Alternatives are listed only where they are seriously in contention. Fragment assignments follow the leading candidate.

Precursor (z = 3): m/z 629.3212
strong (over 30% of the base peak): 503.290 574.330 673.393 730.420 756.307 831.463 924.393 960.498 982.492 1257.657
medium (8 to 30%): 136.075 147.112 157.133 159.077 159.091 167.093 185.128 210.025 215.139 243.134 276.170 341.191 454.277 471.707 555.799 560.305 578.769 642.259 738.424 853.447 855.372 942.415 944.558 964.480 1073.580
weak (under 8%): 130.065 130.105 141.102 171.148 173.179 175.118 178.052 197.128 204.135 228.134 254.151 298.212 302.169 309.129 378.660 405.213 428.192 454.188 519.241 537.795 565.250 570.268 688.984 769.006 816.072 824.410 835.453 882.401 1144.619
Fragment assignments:
mz,ion
175.118,y1
831.463,y7
944.558,y8
1073.580,y9
1144.619,y10
942.415,b8
924.393,b8-H2O
Matches:
1. QLEQENAELEATLLER, 90%
Molecular formula: C79H132N22O31
Precursor error: -0.6 ppm
Intensity explained: 19%

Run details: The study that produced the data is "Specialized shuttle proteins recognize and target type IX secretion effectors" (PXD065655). Derived from Flavobacterium johnsoniae. Sample details: strain: CJ1827 (streptomycin-resistant derivative of ATCC 17061); material: cell lysate; medium: Casitone Yeast Extract (CYE); extract: anti-GFP co-immunoprecipitation after DSSO cross-linking. Digestion: trypsin. Instrument of acquisition: Q Exactive Plus. Charge deconvolution was applied to those fragments whose charge was readable.